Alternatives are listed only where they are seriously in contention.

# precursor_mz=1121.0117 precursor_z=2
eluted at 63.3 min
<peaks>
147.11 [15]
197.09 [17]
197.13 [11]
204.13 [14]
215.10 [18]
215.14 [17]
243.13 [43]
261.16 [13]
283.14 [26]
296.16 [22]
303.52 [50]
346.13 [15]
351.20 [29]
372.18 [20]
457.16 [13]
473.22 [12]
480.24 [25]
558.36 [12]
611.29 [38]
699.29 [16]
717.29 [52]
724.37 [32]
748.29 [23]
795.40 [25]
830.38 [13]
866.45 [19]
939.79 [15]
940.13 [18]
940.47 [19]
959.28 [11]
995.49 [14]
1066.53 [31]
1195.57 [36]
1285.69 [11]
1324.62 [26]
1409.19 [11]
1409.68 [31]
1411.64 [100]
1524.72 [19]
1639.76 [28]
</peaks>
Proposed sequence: IEETEDISEEAEAALMEFGK
ID confidence: high
Modified residues: none
Calculated mass: 2240.0042 Da
Precursor mass error: +2.1 ppm
Share of listed intensity explained: 67%
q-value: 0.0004
Protein match: Peptidoglycan DD-metalloendopeptidase family protein (KB449_36025, A0ABT6TVN8)
Location: 223-242
Neutral mass: 2240.009 Da
Residues the ladder does not order: I1-E2
Annotated peaks:
147.11 y1
204.13 y2
351.20 y3
480.24 y4
611.29 y5
724.37 y6
795.40 y7
866.45 y8
995.49 y9
1066.53 y10
1195.57 y11
1324.62 y12
1411.64 y13
1524.72 y14
1639.76 y15
243.13 b2
372.18 b3
473.22 b4
717.29 b6
830.38 b7
699.29 b6-H2O
215.14 a2
346.13 int TED

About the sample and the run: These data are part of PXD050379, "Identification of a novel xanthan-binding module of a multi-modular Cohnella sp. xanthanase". Sample origin: Cohnella sp. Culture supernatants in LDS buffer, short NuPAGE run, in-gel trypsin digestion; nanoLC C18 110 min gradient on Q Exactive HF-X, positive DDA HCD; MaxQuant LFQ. The sample: strain: 56 VKM B-36720; genome: JAZDQE000000000; material: culture supernatant (secretome); extract: in-gel tryptic digest. Enzyme used for proteolysis: trypsin. The method of fragmentation was HCD.